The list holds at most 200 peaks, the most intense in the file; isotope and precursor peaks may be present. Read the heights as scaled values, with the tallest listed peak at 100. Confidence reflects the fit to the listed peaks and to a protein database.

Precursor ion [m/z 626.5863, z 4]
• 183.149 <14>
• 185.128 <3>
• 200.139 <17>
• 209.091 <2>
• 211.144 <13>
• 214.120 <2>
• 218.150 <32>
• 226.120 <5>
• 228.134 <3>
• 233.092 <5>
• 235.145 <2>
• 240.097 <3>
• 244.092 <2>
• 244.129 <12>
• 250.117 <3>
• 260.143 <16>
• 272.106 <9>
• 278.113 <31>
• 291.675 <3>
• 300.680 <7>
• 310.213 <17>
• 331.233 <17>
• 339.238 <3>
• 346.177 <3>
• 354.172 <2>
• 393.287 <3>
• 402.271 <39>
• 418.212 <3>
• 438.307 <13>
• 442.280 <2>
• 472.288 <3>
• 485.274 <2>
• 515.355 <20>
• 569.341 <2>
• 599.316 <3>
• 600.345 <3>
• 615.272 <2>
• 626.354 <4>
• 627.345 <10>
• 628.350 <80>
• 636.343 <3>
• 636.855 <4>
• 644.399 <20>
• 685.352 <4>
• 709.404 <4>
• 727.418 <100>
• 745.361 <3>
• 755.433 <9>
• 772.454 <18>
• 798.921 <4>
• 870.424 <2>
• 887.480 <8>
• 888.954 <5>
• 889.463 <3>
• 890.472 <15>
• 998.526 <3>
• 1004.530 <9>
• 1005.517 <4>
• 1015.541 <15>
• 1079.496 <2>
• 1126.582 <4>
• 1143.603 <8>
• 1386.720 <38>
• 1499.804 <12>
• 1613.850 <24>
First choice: GTMKPIVYNIDKQQDQEIALAK, 99%
Mods: none
Monoisotopic mass: 2502.3152 Da
Explained intensity: 89%
Bond coverage: 16 of 21
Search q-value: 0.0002
Protein's organism: Nitrososphaera viennensis
Neutral mass: 2502.316 Da
Residues whose order the peaks leave open: G1-K4, P5-I6, A21-K22
Identified fragments: 218.150 = y2, 331.233 = y3, 402.271 = y4, 515.355 = y5, 644.399 = y6, 772.454 = y7, 887.480 = y8, 1015.541 = y9, 1143.603 = y10, 636.343 = y11(2+), 1386.720 = y12, 1499.804 = y13, 1613.850 = y14, 888.954 = y15(2+), 418.212 = b4, 628.350 = b6, 727.418 = b7, 890.472 = b8, 1004.530 = b9, 200.139 = y2-H2O, 755.433 = y7-NH3, 998.526 = y9-NH3, 1126.582 = y10-NH3, 685.352 = y12-NH3(2+), 798.921 = y14-NH3(2+), 272.106 = b3-H2O, 709.404 = b7-H2O, 183.149 = internal PI-CO, 185.128 = internal IA, 211.144 = internal PI, 228.134 = internal NI, 244.092 = internal QD, 244.129 = internal DK, 250.117 = internal YN-CO, 260.143 = internal MK, 278.113 = internal YN, 310.213 = internal PIV, 339.238 = internal KPI, 438.307 = internal KPIV, 485.274 = internal IDKQ, 889.463 = y15(2+) iso1

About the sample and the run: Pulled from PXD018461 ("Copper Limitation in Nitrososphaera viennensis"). Taxon: Nitrososphaera viennensis EN76. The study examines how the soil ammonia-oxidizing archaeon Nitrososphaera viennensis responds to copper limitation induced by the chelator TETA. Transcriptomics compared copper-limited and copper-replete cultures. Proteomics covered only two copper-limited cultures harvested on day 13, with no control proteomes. Experimental condition: strain: EN76; material: cells; treatment: copper limitation (TETA chelator); time: 13 days; extract: TRIzol protein extract. The proteins underwent trypsin digestion. Instrument for these spectra: Q Exactive Plus. These are deconvoluted peaks, so an ion of higher charge, the precursor included, can appear at its 1+ m/z.